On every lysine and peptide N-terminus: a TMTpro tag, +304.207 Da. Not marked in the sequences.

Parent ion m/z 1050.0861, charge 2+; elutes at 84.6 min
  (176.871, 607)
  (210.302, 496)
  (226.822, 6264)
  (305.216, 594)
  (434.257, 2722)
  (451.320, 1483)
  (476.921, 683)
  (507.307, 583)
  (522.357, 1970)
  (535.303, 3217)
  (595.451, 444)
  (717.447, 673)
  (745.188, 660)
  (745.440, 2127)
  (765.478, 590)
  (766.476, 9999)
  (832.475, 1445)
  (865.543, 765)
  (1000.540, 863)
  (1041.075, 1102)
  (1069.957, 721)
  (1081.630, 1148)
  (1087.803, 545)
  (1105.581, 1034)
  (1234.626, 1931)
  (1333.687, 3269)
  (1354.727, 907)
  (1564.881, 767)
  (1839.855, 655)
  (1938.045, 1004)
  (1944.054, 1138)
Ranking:
  ETPISWSEVPFAK (confidence 99%)
Chemical formula: C86[13C]14H153N17[15N]4O27; Precursor mass error: -0.9 ppm; Share of listed intensity explained: 73%; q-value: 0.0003
Marked peaks: 305.216 intact tag, 434.257 b1, 451.320 y1, 507.307 a2, 522.357 y2, 535.303 b2, 717.447 a4, 745.440 b4, 766.476 y4, 832.475 b5, 865.543 y5, 1000.540 b6-H2O, 1041.075 precursor-H2O^2, 1081.630 y7, 1105.581 b7, 1234.626 b8, 1333.687 b9, 1354.727 y9, 1564.881 y11

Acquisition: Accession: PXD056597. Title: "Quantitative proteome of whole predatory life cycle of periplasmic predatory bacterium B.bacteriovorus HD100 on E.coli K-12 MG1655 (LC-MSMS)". The sample analysed here came from Bdellovibrio bacteriovorus HD100. Digestion: trypsin. Mass spectrometer used: Orbitrap Fusion Lumos.